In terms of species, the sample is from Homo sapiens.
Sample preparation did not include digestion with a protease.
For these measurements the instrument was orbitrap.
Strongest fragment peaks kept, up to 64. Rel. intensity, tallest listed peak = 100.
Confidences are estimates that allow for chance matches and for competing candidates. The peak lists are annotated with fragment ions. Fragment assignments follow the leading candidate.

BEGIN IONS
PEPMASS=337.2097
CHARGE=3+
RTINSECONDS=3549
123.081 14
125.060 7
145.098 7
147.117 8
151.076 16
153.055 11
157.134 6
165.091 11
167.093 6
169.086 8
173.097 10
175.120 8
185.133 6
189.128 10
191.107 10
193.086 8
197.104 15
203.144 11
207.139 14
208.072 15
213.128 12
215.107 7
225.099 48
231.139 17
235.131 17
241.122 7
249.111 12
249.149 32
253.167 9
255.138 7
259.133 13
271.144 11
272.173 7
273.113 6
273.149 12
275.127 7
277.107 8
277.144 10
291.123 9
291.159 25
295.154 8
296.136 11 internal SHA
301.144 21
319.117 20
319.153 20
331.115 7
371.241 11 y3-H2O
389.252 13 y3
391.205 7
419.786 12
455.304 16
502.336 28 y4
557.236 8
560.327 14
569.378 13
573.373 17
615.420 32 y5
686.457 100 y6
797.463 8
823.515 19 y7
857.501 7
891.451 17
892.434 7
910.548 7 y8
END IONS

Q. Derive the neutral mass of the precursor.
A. The neutral mass is 1008.607 Da, from (m/z − 1.00728) × 3.

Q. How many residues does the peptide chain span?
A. 9 residues.

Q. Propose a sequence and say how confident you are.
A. VSHAIIRTI (prob. 0.99)

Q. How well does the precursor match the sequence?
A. Calculated m/z 337.2099 implies an error of -0.7 ppm.

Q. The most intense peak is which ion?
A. The ion y6 accounts for m/z 686.457: the last 6 residues (AIIRTI), charge 1+.

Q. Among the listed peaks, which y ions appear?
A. y3, y4, y5, y6, y7 and y8.

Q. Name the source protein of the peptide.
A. tRNA (adenine(58)-N(1))-methyltransferase catalytic subunit TRMT61A (TRMT61A, Q96FX7), residues 117 to 125.